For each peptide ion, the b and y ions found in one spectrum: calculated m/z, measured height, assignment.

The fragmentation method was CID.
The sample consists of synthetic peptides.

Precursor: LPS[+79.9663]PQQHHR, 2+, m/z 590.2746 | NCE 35
175.12 20 y1
211.14 110 b2
312.18 100 y2
353.18 80 y5^2
378.14 190 b3
401.71 999 y6^2
434.69 10 b7^2
449.24 190 y3
475.20 20 b4
485.21 899 y7^2
503.22 10 b8^2
533.73 280 y8^2
577.30 140 y4
603.25 20 b5
731.31 90 b6
802.41 589 y6
868.37 60 b7
969.41 40 y7
1005.43 50 b8

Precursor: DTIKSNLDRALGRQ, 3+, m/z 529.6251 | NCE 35
217.08 50 b2
330.17 10 b3
350.71 440 y6^2
360.20 50 y3
408.23 40 y7^2
458.26 350 b4
464.77 130 y8^2
473.28 60 y4
521.79 50 y9^2
544.32 80 y5
545.29 30 b5
557.80 40 b10^2
565.31 999 y10^2
614.34 20 b11^2
629.35 959 y11^2
642.85 20 b12^2
685.90 599 y12^2
700.42 40 y6
720.90 70 b13^2
736.42 20 y13^2
887.45 50 b8

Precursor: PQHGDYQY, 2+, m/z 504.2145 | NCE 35
182.08 120 y1
226.12 10 b2
310.14 40 y2
349.65 40 b6^2
363.18 40 b3
391.66 30 y6^2
413.68 999 b7^2
420.20 20 b4
473.20 90 y3
535.23 140 b5
645.25 20 y5
698.29 130 b6
826.35 270 b7

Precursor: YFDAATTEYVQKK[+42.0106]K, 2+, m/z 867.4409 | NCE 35
311.14 60 b2
317.22 190 y2
426.17 160 b3
445.31 150 y3
497.20 80 b4
533.30 30 y8^2
568.24 70 b5
573.37 190 y4
583.82 130 y9^2
619.34 90 y10^2
654.86 729 y11^2
669.29 50 b6
672.44 250 y5
709.34 20 b12^2
712.38 619 y12^2
770.34 20 b7
785.91 160 y13^2
794.39 30 b13^2
835.50 999 y6
899.38 50 b8
964.55 320 y7
1062.44 40 b9
1065.59 569 y8
1161.51 60 b10
1166.64 789 y9
1237.68 300 y10
1289.57 30 b11
1308.72 80 y11
1417.66 30 b12
1423.74 80 y12
1570.81 30 y13
1587.77 70 b13

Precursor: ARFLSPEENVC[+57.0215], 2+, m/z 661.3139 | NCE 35
228.15 40 b2
278.12 120 y2
375.21 20 b3
392.16 140 y3
488.30 649 b4
521.20 70 y4
522.76 200 b9^2
572.29 999 b10^2
575.33 879 b5
625.80 20 y10^2
650.24 30 y5
747.30 709 y6
801.43 100 b7
834.33 430 y7
930.47 230 b8
947.41 30 y8
1044.51 240 b9
1094.48 120 y9
1143.58 829 b10

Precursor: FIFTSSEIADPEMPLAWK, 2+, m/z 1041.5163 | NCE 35
333.19 40 y2
404.23 30 y3
509.28 20 b4
596.31 20 b5
614.37 320 y5
683.34 20 b6
745.41 100 y6
812.38 100 b7
837.91 40 y15^2
874.45 20 y7
911.44 150 y16^2
925.47 260 b8
971.50 999 y8
996.50 230 b9
1086.53 519 y9
1111.53 519 b10
1157.57 789 y10
1208.58 20 b11
1270.65 350 y11
1337.63 60 b12
1399.69 150 y12
1468.67 290 b13
1486.72 150 y13
1573.76 90 y14
1674.80 50 y15
1678.80 40 b15
1749.84 100 b16
1934.96 10 y17
1935.92 100 b17

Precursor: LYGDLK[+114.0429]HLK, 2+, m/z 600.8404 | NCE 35
260.20 80 y2
277.15 160 b2
334.18 40 b3
376.74 110 y5^2
397.26 170 y3
434.26 60 y6^2
449.20 140 b4
462.77 619 y7^2
471.25 30 b7^2
527.79 160 b8^2
544.30 919 y8^2
562.29 50 b5
639.39 240 y4
752.48 290 y5
804.43 140 b6
867.50 90 y6
924.53 999 y7
941.48 140 b7
1054.57 200 b8
1087.59 40 y8

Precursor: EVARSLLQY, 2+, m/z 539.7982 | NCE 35
182.08 240 y1
229.12 30 b2
310.14 350 y2
385.23 30 b7^2
423.22 190 y3
449.26 999 b8^2
456.26 50 b4
623.34 40 y5
656.37 180 b6
769.46 460 b7
779.44 30 y6
850.48 130 y7
897.52 330 b8

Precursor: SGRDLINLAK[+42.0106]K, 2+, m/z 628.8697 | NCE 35
301.16 50 b3
317.22 380 y2
388.26 270 y3
416.19 140 b4
421.28 40 y7^2
435.25 30 b8^2
470.76 20 b9^2
501.34 180 y4
529.27 80 b5
555.82 60 b10^2
556.84 20 y9^2
585.35 40 y10^2
615.38 280 y5
642.36 250 b6
728.47 90 y6
756.40 210 b7
841.55 240 y7
869.48 410 b8
940.52 999 b9
956.58 90 y8
1110.63 659 b10

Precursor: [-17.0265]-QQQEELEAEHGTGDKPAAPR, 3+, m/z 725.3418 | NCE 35
240.10 110 b2
256.15 20 y5^2
272.17 30 y2
320.20 80 y6^2
343.21 20 y3
368.16 210 b3
406.22 20 y8^2
414.25 20 y4
456.75 10 y9^2
485.26 150 y10^2
497.20 200 b4
511.30 470 y5
553.79 240 y11^2
603.26 20 b10^2
618.31 110 y12^2
626.24 150 b5
639.39 549 y6
653.83 719 y13^2
682.29 20 b12^2
710.80 90 b13^2
718.35 60 y14^2
739.33 60 b6
754.42 30 y7
774.89 999 y15^2
811.44 50 y8
832.36 10 b15^2
839.41 819 y16^2
868.37 40 b7
903.93 609 y17^2
912.49 30 y9
939.41 20 b8
951.93 10 b18^2
967.96 120 y18^2
969.51 90 y10
1106.57 20 y11
1205.51 30 b10
1363.58 10 b12
1535.62 40 b14

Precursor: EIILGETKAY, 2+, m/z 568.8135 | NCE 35
182.08 320 y1
243.13 180 b2
253.12 220 y2
356.22 270 b3
381.21 80 y3
391.21 40 y7^2
442.76 50 b8^2
447.75 140 y8^2
469.30 430 b4
478.28 539 b9^2
482.26 310 y4
504.29 60 y9^2
526.32 50 b5
611.30 120 y5
655.37 70 b6
668.33 999 y6
756.41 60 b7
781.41 460 y7
884.51 290 b8
894.49 260 y8
955.55 609 b9